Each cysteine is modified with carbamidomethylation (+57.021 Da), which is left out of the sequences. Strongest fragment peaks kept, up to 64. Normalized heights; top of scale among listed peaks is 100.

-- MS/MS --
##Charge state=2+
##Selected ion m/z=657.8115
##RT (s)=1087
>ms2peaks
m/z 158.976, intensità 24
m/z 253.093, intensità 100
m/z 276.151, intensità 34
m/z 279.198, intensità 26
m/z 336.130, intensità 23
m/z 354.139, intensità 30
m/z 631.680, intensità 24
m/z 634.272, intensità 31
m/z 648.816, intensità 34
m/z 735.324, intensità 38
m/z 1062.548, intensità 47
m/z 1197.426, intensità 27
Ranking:
1) DHTLITNDEEK [firm]
PTMs: none; Molecular formula: C54H87N15O23; Calculated mass: 1313.6099 Da; Precursor mass error: -1.1 ppm; Explained intensity: 77%; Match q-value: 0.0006; Measured neutral mass: 1313.608 Da
Assigned peaks: 276.151 is y2 | 634.272 is y5 | 735.324 is y6 | 1062.548 is y9 | 253.093 is b2 | 354.139 is b3 | 336.130 is b3-H2O | 648.816 is parent-H2O^2+

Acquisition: Experimental condition: organism: Plasmodium falciparum. Protein digestion was performed with trypsin. Method used for fragmentation: HCD.